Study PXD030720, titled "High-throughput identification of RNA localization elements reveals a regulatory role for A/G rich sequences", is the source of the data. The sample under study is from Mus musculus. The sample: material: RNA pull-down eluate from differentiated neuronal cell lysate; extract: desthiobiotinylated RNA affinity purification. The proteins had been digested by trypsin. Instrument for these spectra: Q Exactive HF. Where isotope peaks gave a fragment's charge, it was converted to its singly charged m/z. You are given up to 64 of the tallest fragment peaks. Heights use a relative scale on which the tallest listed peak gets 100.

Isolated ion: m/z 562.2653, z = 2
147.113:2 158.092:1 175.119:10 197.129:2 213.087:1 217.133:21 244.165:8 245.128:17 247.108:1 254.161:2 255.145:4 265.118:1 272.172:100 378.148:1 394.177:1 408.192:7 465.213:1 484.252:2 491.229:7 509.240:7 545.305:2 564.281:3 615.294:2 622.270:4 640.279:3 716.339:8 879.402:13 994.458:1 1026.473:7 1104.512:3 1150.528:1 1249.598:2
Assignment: PFYTMPDPR (confidence 99%)
Mods: none
Elemental formula: C52H74N12O14S
Calculated mass: 1122.5168 Da
Error: -0.7 ppm
Share of listed intensity explained: 89%
Bond coverage: 7 of 8
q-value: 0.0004
Protein match: Aspartate--tRNA ligase, cytoplasmic (Dars1, Q922B2)
Location: 400-408
Order taken from the database: P6-D7
Explained peaks:
147.113 2 ?
158.092 1 y(1)-NH3
175.119 10 y(1)
197.129 2 ?
213.087 1 internal-PD
217.133 21 a(2)
244.165 8 ?
245.128 17 b(2)
247.108 1 internal-YT-H2O
254.161 2 y(2)-H2O
255.145 4 y(2)-NH3
265.118 1 internal-YT
272.172 100 y(2)
378.148 1 ?
394.177 1 ?
408.192 7 b(3)
465.213 1 ?
484.252 2 y(4)
491.229 7 b(4)-H2O
509.240 7 b(4)
545.305 2 ?
564.281 3 ?
615.294 2 y(5)
622.270 4 b(5)-H2O
640.279 3 b(5)
716.339 8 y(6)
879.402 13 y(7)
994.458 1 ?
1026.473 7 y(8)
1104.512 3 ?
1150.528 1 ?
1249.598 2 ?